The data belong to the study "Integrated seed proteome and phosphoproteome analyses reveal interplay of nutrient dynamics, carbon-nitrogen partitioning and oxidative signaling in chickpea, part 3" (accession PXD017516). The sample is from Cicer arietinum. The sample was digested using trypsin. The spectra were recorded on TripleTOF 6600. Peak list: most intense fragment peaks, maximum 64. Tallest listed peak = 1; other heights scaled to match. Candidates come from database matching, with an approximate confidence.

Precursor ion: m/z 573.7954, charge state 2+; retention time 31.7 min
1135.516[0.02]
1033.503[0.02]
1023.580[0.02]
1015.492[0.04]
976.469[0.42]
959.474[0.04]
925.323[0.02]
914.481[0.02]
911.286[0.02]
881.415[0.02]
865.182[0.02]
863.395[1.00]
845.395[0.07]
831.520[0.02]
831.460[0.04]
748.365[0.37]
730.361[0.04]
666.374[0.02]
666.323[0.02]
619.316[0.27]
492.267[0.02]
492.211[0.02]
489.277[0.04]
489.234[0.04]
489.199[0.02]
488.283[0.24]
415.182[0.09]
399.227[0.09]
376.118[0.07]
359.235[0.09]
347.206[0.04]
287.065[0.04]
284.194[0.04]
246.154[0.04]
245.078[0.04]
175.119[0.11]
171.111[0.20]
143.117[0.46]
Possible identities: {"GLIDEMELAR": "99%"}
Modified residues: none
Calculated monoisotopic mass: 1145.5751 Da
Cleavages seen: 8 of 9
Protein: Flavin mononucleotide hydrolase 1, chloroplatic (LOC101503272, A0A1S2XQ81)
Species: Cicer arietinum
Precursor neutral mass: 1145.576 Da
Stretches of unproven order: G1-L2
Annotation:
1135.516[0.02] none
1033.503[0.02] none
1023.580[0.02] none
1015.492[0.04] none
976.469[0.42] y_8
959.474[0.04] none
925.323[0.02] none
914.481[0.02] none
911.286[0.02] none
881.415[0.02] none
865.182[0.02] none
863.395[1.00] y_7
845.395[0.07] y_7-H2O
831.520[0.02] none
831.460[0.04] none
748.365[0.37] y_6
730.361[0.04] y_6-H2O
666.374[0.02] none
666.323[0.02] none
619.316[0.27] y_5
492.267[0.02] none
492.211[0.02] none
489.277[0.04] none
489.234[0.04] none
489.199[0.02] int(IDEM)
488.283[0.24] y_4
415.182[0.09] none
399.227[0.09] b_4
376.118[0.07] none
359.235[0.09] y_3
347.206[0.04] none
287.065[0.04] none
284.194[0.04] b_3
246.154[0.04] y_2
245.078[0.04] none
175.119[0.11] y_1
171.111[0.20] b_2
143.117[0.46] a_2